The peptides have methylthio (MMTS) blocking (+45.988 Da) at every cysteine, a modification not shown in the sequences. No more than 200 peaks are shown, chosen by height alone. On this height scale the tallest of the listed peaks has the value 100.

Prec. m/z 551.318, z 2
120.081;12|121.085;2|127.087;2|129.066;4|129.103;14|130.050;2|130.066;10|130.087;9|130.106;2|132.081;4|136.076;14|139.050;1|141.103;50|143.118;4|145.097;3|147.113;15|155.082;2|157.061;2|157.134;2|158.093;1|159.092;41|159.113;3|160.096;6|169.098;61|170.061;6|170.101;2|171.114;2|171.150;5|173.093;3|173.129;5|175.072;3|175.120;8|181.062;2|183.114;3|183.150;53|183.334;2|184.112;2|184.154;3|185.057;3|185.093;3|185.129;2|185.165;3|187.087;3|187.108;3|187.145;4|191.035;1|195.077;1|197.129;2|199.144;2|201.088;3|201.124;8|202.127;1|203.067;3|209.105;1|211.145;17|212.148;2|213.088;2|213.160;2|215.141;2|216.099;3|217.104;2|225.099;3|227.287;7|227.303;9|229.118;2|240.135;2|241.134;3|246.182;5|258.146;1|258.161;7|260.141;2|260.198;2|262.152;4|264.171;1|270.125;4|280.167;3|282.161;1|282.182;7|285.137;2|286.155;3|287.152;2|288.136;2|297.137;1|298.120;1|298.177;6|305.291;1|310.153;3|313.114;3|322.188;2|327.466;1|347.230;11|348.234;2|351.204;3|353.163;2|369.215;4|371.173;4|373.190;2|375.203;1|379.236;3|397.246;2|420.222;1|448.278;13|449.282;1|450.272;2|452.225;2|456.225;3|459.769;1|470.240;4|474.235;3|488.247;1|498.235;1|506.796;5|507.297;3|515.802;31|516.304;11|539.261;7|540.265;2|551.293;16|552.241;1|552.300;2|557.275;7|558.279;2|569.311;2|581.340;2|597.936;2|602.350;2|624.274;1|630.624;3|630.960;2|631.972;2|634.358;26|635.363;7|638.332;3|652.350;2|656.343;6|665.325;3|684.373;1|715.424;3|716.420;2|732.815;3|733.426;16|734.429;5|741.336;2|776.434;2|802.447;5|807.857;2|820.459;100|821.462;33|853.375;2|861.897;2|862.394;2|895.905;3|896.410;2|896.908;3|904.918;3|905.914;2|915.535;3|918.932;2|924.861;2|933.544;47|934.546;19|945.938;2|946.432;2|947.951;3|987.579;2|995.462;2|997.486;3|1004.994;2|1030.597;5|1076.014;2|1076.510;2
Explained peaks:
m/z 147.113: y1 +K
m/z 246.182: y2 +V
m/z 347.230: y3 +T
m/z 448.278: y4 +T
m/z 634.358: y5 +W
m/z 733.426: y6 +V
m/z 820.459: y7 +S
m/z 933.544: y8 +I
m/z 1030.597: y9 +P
m/z 515.802: y9 2+
m/z 169.098: b2 +AP
m/z 282.182: b3 +I
m/z 369.215: b4 +S
m/z 129.103: y1-H2O
m/z 130.087: y1-NH3
m/z 802.447: y7-H2O
m/z 915.535: y8-H2O
m/z 506.796: y9-H2O 2+
m/z 264.171: b3-H2O
m/z 351.204: b4-H2O
m/z 450.272: b5-H2O
m/z 141.103: a2
m/z 159.113: int(SV-CO)
m/z 173.129: int(IS-CO)
m/z 183.114: int(IS-H2O)
m/z 183.150: int(PI-CO)
m/z 187.108: int(SV)
m/z 201.124: int(IS)
m/z 211.145: int(PI)
m/z 258.161: int(VW-CO)
m/z 260.141: int(WT-CO)
m/z 270.125: int(WT-H2O)
m/z 280.167: int(PIS-H2O)
m/z 286.155: int(VW)
m/z 288.136: int(WT)
m/z 298.177: int(PIS)
m/z 373.190: int(SVW)
m/z 397.246: int(PISV)
m/z 474.235: int(SVWT)
m/z 684.373: int(PISVWT)
m/z 159.092: immonium W
m/z 160.096: immonium W isotope
m/z 170.101: b2 isotope
m/z 184.154: int(PI-CO) isotope
m/z 202.127: int(IS) isotope
m/z 212.148: int(PI) isotope
m/z 348.234: y3 isotope
m/z 449.282: y4 isotope
m/z 507.297: y9-H2O 2+ isotope
m/z 516.304: y9 2+ isotope
m/z 635.363: y5 isotope
m/z 734.429: y6 isotope
m/z 821.462: y7 isotope
m/z 934.546: y8 isotope
Putative peptide: APISVWTTVK
Conf.: confident, 99%
Mods: none; Monoisotopic mass: 1100.6230 Da; Intensity explained: 68%; Bonds covered: 9 of 9; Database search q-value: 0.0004; Observed mass: 1100.621 Da; Residues the ladder does not order: none

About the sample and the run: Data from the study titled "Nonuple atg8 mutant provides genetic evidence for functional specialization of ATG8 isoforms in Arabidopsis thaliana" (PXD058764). Taxon: Arabidopsis thaliana. The sample: strain: Col-0; material: seedlings, 7-day-old; extract: streptavidin pull-down of biotinylated proteins, on-bead trypsin digest. The proteins had been digested by trypsin. Fragmentation was carried out by HCD, with Orbitrap Exploris 480 as the instrument.